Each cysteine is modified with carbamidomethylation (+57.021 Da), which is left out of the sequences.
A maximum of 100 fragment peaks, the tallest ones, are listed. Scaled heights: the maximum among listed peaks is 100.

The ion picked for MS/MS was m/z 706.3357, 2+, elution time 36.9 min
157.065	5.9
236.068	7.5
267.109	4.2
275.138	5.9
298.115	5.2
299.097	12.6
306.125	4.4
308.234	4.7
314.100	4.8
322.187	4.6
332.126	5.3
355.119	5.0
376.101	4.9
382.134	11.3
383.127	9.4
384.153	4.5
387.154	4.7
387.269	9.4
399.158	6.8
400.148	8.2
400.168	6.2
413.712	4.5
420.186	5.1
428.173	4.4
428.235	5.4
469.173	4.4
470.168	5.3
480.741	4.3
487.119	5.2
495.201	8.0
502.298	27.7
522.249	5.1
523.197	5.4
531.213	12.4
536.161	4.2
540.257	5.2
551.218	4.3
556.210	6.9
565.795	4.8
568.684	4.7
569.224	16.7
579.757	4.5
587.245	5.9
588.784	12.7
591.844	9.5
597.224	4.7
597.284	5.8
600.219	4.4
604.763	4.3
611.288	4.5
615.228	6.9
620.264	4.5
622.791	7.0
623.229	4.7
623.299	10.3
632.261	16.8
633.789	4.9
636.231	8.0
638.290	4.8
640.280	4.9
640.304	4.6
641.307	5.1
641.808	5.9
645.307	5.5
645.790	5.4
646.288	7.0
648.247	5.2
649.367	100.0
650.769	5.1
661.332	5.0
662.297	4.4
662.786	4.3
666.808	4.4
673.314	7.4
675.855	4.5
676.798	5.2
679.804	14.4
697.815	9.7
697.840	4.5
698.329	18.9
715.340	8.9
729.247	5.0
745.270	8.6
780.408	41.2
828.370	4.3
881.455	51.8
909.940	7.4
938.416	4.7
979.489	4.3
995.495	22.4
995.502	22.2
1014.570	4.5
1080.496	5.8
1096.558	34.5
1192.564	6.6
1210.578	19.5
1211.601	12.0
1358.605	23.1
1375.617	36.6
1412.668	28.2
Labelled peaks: 298.115 [b3-H2O]; 299.097 [b3-NH3]; 387.269 [y3]; 399.158 [b4-H2O]; 400.148 [b4-NH3]; 502.298 [y4]; 531.213 [b5]; 540.257 [y9-NH3^2]; 597.284 [y10-NH3^2]; 615.228 [b6-NH3]; 632.261 [b6]; 640.304 [y11-H2O^2]; 649.367 [y5]; 697.815 [prec-NH3^2]; 780.408 [y6]; 881.455 [y7]; 995.495 [y8]; 1096.558 [y9]; 1192.564 [y10-H2O]; 1210.578 [y10]
Peptide matches: {"NSNTNTMFDIVR": 0.99}
Elemental formula: C58H94N18O21S | Protein: M28-family zinc peptidase (CCNA_03205, A0A0H3CE84) | Observed mass: 1410.657 Da | Stretches of unproven order: N1-S2, I10-R12

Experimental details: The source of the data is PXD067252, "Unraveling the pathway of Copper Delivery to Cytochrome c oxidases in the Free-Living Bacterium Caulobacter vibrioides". The material is from Caulobacter vibrioides NA1000. Experimental condition: strain: NA1000; material: whole cells. Proteolysis was carried out with trypsin. MS instrument: timsTOF Pro.